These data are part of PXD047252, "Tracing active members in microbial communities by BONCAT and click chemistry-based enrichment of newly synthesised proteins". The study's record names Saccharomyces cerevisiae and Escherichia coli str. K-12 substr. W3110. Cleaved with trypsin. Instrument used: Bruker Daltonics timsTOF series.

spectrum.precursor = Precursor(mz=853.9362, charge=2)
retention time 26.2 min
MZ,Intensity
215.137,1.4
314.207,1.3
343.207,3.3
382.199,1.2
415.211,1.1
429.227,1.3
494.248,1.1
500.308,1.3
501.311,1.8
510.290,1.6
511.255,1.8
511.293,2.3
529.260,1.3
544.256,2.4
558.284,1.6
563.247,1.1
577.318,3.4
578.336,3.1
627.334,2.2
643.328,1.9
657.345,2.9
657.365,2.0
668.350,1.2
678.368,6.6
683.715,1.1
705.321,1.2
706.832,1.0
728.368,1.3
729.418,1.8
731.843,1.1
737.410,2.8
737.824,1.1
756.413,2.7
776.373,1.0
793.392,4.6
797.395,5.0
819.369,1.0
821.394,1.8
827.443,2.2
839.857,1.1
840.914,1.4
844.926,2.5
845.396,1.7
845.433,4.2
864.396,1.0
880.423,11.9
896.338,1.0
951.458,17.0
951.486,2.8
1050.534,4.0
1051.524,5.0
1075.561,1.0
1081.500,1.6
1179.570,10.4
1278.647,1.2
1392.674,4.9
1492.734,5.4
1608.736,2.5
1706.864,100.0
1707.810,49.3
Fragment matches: 1706.864 (parent), 951.458 (y9), 880.423 (y8), 1179.570 (y11), 678.368 (y6), 1492.734 (y14), 797.395 (y15^2), 793.392 (y7), 845.433 (parent-NH3^2), 1050.534 (y10), 577.318 (y5), 343.207 (y3), 657.345 (b6), 756.413 (b7), 844.926 (parent-H2O^2), 827.443 (b8), 510.290 (b5-H2O), 215.137 (b2), 429.227 (b4), 314.207 (b3), 1278.647 (y12), 776.373 (y7-NH3)
Top hit: ITVDVEVASDTPHPAR, almost certain
Calculated mass: 1705.8635 Da
Mass error: -3.3 ppm
Explained intensity: 63%
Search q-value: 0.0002
Order not fixed by the main ion series: P12-H13, P14-R16